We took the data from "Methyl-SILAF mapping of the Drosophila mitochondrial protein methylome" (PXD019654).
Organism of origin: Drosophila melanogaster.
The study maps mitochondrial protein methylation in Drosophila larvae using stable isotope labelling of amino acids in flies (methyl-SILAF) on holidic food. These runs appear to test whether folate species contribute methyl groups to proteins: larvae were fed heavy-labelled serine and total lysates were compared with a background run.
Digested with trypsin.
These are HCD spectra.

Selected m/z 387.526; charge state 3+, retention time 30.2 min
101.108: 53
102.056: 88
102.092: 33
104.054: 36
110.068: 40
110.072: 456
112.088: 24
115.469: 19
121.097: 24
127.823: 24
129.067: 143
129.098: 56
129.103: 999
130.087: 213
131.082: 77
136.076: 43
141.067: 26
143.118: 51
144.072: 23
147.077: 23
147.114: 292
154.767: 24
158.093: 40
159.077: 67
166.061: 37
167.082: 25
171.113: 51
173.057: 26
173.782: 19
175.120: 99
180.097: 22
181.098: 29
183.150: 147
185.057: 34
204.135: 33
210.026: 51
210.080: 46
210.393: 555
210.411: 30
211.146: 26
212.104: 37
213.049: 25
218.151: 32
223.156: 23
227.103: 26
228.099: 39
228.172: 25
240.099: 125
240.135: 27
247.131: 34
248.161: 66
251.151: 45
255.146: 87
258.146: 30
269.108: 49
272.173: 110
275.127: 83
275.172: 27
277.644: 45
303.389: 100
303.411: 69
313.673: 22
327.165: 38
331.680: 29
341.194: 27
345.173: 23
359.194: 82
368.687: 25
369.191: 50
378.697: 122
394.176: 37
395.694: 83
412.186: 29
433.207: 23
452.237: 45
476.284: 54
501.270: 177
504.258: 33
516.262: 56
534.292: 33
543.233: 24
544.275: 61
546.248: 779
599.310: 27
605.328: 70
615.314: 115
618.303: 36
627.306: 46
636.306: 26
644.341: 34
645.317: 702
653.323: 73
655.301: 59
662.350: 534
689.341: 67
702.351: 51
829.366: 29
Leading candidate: EQIHHHMTK [very strong]
Elemental formula: C49H77N17O14S
Monoisotopic mass: 1159.5557 Da
Cleavages seen: 6 of 8
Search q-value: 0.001
Source protein: Tryptophan--tRNA ligase, mitochondrial (TrpRS-m, Q9VVL8)
Location: 365-373
Fragment matches: 101.108 (imm(K)), 102.056 (a(1)), 104.054 (imm(M)), 110.072 (imm(H)), 129.103 (y(1)-18), 130.087 (y(1)-17), 147.114 (y(1)), 181.098 (y(3)-18^2), 240.099 (b(2)-18), 248.161 (y(2)), 327.165 (y(5)^2), 395.694 (y(6)^2), 412.186 (internal HHH), 452.237 (y(7)^2), 516.262 (y(4)), 627.306 (b(5)-18), 645.317 (b(5)), 653.323 (y(5))